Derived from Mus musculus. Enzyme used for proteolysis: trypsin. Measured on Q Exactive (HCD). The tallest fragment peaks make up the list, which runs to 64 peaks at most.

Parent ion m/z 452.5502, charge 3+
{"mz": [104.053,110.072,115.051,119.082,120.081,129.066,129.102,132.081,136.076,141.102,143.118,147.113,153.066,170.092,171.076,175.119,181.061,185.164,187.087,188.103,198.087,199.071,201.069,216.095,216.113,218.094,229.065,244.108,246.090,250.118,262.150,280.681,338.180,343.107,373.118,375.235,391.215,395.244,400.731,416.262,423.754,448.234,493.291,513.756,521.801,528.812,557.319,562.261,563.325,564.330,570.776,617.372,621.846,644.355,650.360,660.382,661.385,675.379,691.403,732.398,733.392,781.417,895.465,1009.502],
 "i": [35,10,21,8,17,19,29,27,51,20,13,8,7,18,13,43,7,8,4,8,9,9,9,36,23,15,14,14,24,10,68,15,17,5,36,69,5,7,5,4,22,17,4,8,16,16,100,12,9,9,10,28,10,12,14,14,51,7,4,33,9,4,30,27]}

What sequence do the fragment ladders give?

Given a precursor m/z of 452.5502 and a charge of 3+, the neutral mass equals 1354.629 Da.

y-ion ladder, read starting at the C-terminus, from H2O plus a proton (19.018):
y1 175.119: +156.101 = R
y2 262.150: +87.031 = S
y3 375.235: +113.085 = L/I
y ion 617.372: +242.137 = a gap that could be E + L/I, or K + N
y ion 732.398: +115.026 = D
y ion 895.465: +163.067 = Y
y ion 1009.502: +114.037 = N
End of the y ladder to MH+: 346.13 = an unassigned stretch

Result: [346.13]NYD[242.137]LSR, incomplete where a mass is shown. Any L could be I.

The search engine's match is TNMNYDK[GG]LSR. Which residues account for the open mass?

346.13 Da is TNM, whose residues add up to 346.131.
242.137 Da is K[GG], whose residues add up to 242.138.
The peptide's calculated mass is 1354.630 Da.

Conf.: near certain, 99%
Fragment ions: y3 375.235; y2 262.150; imm Y 136.076; y1 175.119; b2 216.095; imm M 104.053; y5 732.398; y6 895.465; y4 617.372; y7 1009.502; y6(2+) 448.234; y8-NH3(2+) 562.261; y8(2+) 570.776; b2-NH3 199.071; b2-H2O 198.087; a2 188.103